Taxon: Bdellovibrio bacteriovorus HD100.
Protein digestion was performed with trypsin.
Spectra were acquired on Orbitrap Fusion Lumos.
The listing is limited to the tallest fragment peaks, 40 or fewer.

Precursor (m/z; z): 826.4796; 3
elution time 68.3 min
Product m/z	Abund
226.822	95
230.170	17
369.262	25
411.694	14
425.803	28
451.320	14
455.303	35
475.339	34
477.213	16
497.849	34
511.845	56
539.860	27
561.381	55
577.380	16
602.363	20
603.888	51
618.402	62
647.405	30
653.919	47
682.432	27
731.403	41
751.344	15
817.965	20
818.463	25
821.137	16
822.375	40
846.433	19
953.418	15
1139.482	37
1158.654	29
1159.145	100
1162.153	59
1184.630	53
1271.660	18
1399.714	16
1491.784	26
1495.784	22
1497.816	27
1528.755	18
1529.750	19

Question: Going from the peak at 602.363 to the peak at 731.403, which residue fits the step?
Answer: Measured gap 129.040 versus residue mass 129.043: a match to glutamate (E).

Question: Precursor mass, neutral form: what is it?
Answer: 2476.417 Da, calculated as (m/z − 1.00728) × 3.

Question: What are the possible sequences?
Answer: {"[TMTpro]-K[TMTpro]IVEQSPQLDELNSLR": "99%"}

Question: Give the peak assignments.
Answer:
b1++: 369.262
b2++: 425.803
b3++: 475.339
b4++: 539.860
y5: 602.363
b5++: 603.888
b6++: 647.405
y6: 731.403
y7: 846.433
y10: 1184.630
y11: 1271.660
y12: 1399.714
y13: 1528.755
y13 13C: 1529.750

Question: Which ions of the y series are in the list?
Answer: y5, y6, y7, y10, y11, y12 and y13.

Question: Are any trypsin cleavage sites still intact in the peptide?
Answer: 1 missed: after K1.

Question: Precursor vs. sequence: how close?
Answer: Using the theoretical m/z of 826.4788, one obtains an error of +0.9 ppm.

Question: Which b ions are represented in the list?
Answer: b1, b2, b3, b4, b5 and b6.